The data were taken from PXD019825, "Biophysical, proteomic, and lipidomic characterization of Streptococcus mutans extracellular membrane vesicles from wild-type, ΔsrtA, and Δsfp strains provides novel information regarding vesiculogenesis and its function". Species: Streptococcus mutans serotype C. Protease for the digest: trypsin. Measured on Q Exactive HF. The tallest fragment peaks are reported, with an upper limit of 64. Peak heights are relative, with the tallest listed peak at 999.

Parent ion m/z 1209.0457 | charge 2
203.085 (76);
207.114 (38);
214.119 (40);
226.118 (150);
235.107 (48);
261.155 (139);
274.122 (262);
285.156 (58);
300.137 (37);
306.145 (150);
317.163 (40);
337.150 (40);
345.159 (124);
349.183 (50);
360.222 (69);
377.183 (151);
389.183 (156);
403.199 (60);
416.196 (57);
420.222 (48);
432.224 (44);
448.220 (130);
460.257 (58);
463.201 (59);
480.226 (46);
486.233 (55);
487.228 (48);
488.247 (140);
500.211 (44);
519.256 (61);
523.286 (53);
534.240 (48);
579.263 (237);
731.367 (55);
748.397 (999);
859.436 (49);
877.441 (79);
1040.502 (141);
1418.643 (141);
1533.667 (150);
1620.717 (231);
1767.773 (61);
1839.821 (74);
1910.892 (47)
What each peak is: 261.155 y2; 360.222 y3; 523.286 y4; 748.397 y6; 877.441 y7; 1040.502 y8; 1418.643 y12; 1620.717 y14; 1767.773 y15; 203.085 b2; 274.122 b3; 345.159 b4; 579.263 b6; 731.367 y6-NH3; 859.436 y7-H2O; 317.163 a4; 207.114 internal-AY-CO; 214.119 internal-VN; 226.118 internal-PQ; 235.107 internal-AY; 306.145 internal-AAY; 377.183 internal-YVN; 389.183 internal-PQY; 488.247 internal-PQYV
Matches: {"MAAAYAAFSN[+0.9840]GGTYYEPQYVNK": "98%"}
Modified residues: deamidation on N10
Calculated mass: 2416.0682 Da
Error: +3.6 ppm
Cleavages seen: 13 of 21
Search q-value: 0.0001
Protein match: Penicillin-binding protein PBP1A (pbp1a, A0AAX1K0V0)
Protein's organism: Streptococcus mutans
Observed mass: 2416.077 Da
Stretches of unproven order: M1-A2, Y5-A6, S9-N10, G11-Y14, P17-Q18, N21-K22